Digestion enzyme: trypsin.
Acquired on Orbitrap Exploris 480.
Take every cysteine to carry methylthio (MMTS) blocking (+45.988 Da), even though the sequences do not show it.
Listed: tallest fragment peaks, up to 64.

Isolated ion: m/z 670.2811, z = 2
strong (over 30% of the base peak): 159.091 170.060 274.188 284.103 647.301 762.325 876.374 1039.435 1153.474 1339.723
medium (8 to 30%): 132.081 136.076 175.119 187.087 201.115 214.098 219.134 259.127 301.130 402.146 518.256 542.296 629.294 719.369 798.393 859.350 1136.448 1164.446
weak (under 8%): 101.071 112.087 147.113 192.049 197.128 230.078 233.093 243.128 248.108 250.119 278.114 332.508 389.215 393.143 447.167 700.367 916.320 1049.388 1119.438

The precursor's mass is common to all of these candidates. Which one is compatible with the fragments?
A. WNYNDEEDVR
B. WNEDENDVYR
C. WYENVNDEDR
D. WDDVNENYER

A, that is, WNYNDEEDVR. Matching the b and y ions to the spectrum gives 10 for A, 4 for B, 2 for C and 2 for D.

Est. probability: 0.99
Fragment annotation:
mz,ion
112.087,immonium R-NH3
136.076,immonium Y
159.091,immonium W
175.119,y1
230.078,internal ND
250.119,internal NY-CO
274.188,y2
278.114,internal NY
284.103,b2-NH3
301.130,b2
389.215,y3
393.143,internal YND
447.167,b3-NH3
518.256,y4
629.294,y5-H2O
647.301,y5
762.325,y6
859.350,y7-NH3
876.374,y7
1039.435,y8
1136.448,y9-NH3
1153.474,y9